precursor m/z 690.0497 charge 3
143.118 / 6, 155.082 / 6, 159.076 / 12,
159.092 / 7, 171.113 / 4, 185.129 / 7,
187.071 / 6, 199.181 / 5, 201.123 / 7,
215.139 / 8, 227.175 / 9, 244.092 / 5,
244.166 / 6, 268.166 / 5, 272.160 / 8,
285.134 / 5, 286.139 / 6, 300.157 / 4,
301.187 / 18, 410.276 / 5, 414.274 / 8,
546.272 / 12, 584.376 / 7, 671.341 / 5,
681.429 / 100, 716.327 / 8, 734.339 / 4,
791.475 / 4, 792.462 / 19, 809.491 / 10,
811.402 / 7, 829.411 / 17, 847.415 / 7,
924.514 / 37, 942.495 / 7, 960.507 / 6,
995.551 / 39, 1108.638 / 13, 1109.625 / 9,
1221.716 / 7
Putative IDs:
#1 SALTEMTLILADQPGLLGPK, 99%
Share of listed intensity explained: 86%
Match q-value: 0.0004
Taxon: Nematostella vectensis
Neutral mass: 2067.127 Da
Peak assignments:
143.118 / 6 internal-GL-CO, 155.082 / 6 internal-PG, 159.076 / 12 b2,
159.092 / 7 ?, 171.113 / 4 internal-GL, 185.129 / 7 internal-AL,
187.071 / 6 internal-AD, 199.181 / 5 internal-LI-CO, 201.123 / 7 ?,
215.139 / 8 internal-LT, 227.175 / 9 internal-LI, 244.092 / 5 internal-DQ,
244.166 / 6 y2, 268.166 / 5 internal-PGL, 272.160 / 8 b3,
285.134 / 5 ?, 286.139 / 6 ?, 300.157 / 4 internal-LAD,
301.187 / 18 y3, 410.276 / 5 ?, 414.274 / 8 y4,
546.272 / 12 ?, 584.376 / 7 y6, 671.341 / 5 ?,
681.429 / 100 y7, 716.327 / 8 b7-H2O, 734.339 / 4 b7,
791.475 / 4 ?, 792.462 / 19 y8-NH3, 809.491 / 10 y8,
811.402 / 7 ?, 829.411 / 17 b8-H2O, 847.415 / 7 b8,
924.514 / 37 y9, 942.495 / 7 b9-H2O, 960.507 / 6 b9,
995.551 / 39 y10, 1108.638 / 13 y11, 1109.625 / 9 ?,
1221.716 / 7 y12

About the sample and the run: The analysed material came from Nematostella vectensis. The protein sample was treated with trypsin for digestion. Spectra from Q Exactive. Processing: isotope clusters collapsed and converted to charge 1; other peaks left as measured.